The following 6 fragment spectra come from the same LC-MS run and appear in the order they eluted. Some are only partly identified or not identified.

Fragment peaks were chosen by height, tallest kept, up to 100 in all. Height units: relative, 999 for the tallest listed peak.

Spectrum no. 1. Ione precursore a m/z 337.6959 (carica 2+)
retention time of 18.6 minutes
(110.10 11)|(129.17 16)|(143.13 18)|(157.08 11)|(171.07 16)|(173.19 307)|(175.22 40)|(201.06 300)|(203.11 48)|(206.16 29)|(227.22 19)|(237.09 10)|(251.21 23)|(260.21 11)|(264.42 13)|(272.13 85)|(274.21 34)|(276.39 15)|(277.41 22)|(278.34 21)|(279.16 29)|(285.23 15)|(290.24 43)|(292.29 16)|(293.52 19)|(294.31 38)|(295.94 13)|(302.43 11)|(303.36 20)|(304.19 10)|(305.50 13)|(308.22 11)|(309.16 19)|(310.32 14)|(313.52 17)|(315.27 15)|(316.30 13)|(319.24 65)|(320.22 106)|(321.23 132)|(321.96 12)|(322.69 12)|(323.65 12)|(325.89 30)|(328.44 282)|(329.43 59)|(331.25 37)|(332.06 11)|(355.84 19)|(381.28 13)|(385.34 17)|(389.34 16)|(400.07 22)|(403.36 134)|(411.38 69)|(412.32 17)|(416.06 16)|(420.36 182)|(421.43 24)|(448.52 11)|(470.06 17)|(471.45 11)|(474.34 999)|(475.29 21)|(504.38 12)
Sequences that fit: none found

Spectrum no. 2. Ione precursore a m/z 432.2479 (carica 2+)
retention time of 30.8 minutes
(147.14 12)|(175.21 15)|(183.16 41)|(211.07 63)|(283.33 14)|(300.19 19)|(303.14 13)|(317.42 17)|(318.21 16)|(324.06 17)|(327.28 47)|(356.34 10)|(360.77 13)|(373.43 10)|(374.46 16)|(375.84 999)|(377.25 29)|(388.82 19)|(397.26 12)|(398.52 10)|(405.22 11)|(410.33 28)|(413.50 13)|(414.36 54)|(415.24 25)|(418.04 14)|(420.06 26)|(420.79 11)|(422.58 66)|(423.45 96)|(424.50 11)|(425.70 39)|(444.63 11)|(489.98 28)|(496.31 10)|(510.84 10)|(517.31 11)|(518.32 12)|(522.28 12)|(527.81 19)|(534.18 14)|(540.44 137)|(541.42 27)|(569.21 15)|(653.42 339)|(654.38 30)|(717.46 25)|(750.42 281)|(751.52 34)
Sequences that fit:
#1 LPIYTEK, 85%
Explained intensity: 77% | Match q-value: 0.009 | Protein's organism: Magallana gigas
Identified fragments:
y3: 377.25
y4: 540.44
y5: 653.42
y5^2+: 327.28
y6: 750.42
y6^2+: 375.84
b2: 211.07
b6: 717.46
a2: 183.16
p-H2O^2+: 423.45
y4 iso1: 541.42
y5 iso1: 654.38
y6 iso1: 751.52

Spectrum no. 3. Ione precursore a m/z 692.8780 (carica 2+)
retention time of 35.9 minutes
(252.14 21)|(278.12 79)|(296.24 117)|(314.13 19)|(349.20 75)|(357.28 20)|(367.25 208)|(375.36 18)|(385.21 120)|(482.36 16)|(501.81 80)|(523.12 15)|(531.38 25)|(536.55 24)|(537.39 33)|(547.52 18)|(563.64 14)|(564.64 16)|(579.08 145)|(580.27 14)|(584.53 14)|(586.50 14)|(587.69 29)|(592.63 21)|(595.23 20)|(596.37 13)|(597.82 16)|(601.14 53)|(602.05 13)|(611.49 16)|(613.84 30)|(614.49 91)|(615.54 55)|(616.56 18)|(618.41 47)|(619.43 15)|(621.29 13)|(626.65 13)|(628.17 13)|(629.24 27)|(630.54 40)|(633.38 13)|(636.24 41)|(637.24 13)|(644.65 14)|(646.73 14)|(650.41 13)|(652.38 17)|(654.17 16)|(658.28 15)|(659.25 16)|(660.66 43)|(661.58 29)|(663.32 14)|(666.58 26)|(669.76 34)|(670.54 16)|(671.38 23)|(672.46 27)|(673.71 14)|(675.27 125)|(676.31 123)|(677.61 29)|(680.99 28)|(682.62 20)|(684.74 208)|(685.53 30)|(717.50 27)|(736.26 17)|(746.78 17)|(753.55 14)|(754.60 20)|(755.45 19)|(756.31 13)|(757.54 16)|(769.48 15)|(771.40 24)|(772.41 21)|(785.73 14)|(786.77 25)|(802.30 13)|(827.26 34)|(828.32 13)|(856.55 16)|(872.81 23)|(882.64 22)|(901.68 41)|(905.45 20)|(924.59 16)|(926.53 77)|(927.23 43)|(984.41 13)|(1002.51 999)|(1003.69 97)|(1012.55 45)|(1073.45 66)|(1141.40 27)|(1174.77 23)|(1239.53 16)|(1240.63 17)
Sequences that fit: no confident match

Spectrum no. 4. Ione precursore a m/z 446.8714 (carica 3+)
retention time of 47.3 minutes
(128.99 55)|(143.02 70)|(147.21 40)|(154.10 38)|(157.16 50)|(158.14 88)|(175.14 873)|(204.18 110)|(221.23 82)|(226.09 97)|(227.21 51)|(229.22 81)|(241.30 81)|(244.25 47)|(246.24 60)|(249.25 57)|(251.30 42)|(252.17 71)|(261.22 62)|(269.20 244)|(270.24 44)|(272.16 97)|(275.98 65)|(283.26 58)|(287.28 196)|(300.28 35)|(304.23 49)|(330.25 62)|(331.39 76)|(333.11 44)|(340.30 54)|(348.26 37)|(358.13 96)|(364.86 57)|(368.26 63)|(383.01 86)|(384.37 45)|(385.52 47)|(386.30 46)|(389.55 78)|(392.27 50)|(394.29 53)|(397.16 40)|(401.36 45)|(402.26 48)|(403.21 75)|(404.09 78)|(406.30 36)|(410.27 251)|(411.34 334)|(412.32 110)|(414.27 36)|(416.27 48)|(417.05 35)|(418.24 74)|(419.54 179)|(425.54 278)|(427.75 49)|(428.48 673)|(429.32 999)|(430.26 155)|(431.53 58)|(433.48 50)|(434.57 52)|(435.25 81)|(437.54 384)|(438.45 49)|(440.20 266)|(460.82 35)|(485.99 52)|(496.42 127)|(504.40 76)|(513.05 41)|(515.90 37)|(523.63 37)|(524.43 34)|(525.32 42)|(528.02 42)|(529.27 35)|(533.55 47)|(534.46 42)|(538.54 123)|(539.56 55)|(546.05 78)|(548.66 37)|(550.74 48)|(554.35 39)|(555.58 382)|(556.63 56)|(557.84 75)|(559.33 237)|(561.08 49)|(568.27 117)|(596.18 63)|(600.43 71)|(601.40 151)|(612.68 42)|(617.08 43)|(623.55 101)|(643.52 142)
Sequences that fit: none found

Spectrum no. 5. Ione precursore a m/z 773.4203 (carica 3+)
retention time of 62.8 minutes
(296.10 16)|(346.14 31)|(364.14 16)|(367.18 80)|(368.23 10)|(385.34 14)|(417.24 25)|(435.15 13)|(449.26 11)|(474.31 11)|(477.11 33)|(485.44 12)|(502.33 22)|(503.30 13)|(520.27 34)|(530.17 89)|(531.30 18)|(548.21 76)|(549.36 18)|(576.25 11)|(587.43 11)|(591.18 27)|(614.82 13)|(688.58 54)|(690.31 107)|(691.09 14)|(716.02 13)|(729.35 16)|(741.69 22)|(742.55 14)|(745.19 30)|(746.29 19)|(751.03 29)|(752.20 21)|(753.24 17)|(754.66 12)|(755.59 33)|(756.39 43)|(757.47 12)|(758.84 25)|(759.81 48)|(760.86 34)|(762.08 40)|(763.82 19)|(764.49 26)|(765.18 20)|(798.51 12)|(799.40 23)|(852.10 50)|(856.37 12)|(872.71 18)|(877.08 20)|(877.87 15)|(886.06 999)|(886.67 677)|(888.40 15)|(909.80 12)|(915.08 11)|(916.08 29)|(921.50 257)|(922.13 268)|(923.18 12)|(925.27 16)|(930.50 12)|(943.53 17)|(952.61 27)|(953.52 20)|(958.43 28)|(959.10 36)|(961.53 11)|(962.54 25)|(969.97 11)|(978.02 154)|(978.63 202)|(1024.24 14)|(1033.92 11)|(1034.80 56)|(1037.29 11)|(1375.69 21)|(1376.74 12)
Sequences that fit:
#1 YSILAPNAIPQGFADGKVVTEK, 98%
Explained intensity: 41% | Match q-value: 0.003
Identified fragments:
y13: 1375.69
y13^2+: 688.58
y14^2+: 745.19
y17^2+: 886.06
y18^2+: 921.50
y19^2+: 978.02
y20^2+: 1034.80
y20^3+: 690.31
y17-H2O^2+: 877.08
b5-H2O: 530.17
b5-H2O iso1: 531.30
y13 iso1: 1376.74

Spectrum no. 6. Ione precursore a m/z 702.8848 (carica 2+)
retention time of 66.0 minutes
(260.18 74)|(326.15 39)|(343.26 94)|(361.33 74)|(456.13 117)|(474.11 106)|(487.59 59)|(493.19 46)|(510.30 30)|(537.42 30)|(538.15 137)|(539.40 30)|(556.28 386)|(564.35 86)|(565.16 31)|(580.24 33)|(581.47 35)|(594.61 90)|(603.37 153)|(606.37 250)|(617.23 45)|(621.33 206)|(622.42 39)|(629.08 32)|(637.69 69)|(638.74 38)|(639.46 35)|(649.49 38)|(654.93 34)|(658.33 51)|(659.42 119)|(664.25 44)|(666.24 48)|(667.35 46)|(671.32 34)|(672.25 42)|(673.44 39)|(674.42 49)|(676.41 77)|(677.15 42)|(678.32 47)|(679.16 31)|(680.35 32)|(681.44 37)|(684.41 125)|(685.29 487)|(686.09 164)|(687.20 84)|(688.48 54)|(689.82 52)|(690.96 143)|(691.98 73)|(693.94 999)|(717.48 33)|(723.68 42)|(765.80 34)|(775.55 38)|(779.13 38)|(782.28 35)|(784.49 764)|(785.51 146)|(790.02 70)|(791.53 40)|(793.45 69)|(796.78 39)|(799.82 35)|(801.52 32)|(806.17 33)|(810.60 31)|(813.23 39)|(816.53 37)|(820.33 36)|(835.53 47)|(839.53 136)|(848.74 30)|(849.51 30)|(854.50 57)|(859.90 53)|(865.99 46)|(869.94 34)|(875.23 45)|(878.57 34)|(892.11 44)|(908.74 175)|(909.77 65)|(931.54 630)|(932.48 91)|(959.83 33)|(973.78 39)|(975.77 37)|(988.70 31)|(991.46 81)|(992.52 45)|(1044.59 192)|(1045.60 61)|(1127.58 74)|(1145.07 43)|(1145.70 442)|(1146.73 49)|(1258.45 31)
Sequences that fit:
#1 MQTLFPNAELLK, 90%
Explained intensity: 47% | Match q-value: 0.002
Identified fragments:
y7: 784.49
y8: 931.54
y9: 1044.59
y10: 1145.70
b4: 474.11
b5: 621.33
y5-NH3: 556.28
y10-H2O^2+: 564.35
b3-H2O: 343.26
b4-H2O: 456.13
b5-H2O: 603.37
p-H2O^2+: 693.94
b5 iso1: 622.42
y7 iso1: 785.51
y8 iso1: 932.48
y9 iso1: 1045.60
y10 iso1: 1146.73

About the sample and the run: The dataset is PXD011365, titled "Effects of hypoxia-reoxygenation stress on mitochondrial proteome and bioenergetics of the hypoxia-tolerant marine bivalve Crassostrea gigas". Biological source: Magallana gigas. Sample details: material: gill mitochondria. The peptides come from proteins digested with trypsin. Precursor fragmentation: CID. Fragment masses are of low resolution, good to about 0.5 m/z.